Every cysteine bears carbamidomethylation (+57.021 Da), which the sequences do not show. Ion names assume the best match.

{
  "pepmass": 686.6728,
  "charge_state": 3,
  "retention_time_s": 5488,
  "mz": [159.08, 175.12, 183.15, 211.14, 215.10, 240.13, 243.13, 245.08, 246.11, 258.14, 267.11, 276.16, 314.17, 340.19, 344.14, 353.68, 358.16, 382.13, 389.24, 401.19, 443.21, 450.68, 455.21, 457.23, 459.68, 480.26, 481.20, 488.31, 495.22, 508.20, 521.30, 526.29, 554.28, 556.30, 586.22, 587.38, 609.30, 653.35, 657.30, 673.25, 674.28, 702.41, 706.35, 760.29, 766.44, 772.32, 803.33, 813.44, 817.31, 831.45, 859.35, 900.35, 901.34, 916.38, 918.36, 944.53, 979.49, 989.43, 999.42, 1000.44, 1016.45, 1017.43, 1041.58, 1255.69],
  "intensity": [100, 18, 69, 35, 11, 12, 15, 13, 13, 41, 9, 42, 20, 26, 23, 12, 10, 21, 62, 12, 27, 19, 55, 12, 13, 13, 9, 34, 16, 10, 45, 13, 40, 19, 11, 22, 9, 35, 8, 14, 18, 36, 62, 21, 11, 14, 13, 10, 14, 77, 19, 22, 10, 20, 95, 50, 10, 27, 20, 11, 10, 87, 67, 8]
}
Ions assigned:
* 276.16 = y2 +EK
* 389.24 = y3 +I
* 488.31 = y4 +V
* 587.38 = y5 +V
* 702.41 = y6 +D
* 831.45 = y7 +E
* 944.53 = y8 +L
* 1041.58 = y9 +P
* 521.30 = y9^2
* 159.08 = b2 +TG
* 246.11 = b3 +S
* 674.28 = b7
* 803.33 = b8 +Q(+0.98)
* 918.36 = b9 +D
* 459.68 = b9^2
* 1017.43 = b10 +V
* 258.14 = y2-H2O
* 900.35 = b9-H2O
* 450.68 = b9-H2O^2
* 999.42 = b10-H2O
* 989.43 = a10
* 183.15 = internal-PL-CO
* 211.14 = internal-PL
* 215.10 = internal-DV
* 243.13 = internal-LE
* 245.08 = internal-Q(+0.98)D
* 267.11 = internal-HQ(+0.98)
* 314.17 = internal-DVV
* 340.19 = internal-PLE
* 344.14 = internal-Q(+0.98)DV
* 358.16 = internal-LED
* 382.13 = internal-HQ(+0.98)D
* 443.21 = internal-EDVV
* 455.21 = internal-PLED
* 457.23 = internal-LEDV
* 481.20 = internal-HQ(+0.98)DV
* 554.28 = internal-PLEDV
* 653.35 = internal-PLEDVV
Top candidate: TGSSGFHQ(+0.98)DVPLEDVVIEK [0.98]
Modifications: deamidation on Q8 | Calculated monoisotopic mass: 2056.9953 Da | Precursor neutral mass: 2056.997 Da | Order taken from the database: T1-G2, S4-H7, E18-K19

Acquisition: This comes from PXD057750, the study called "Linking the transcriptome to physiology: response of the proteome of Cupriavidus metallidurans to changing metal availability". Organism(s): Cupriavidus metallidurans CH34. Sample conditions: medium: Tris-buffered mineral salt medium with sodium gluconate. The proteins had been digested by trypsin. Spectra from Orbitrap Exploris 480, fragmentation method HCD.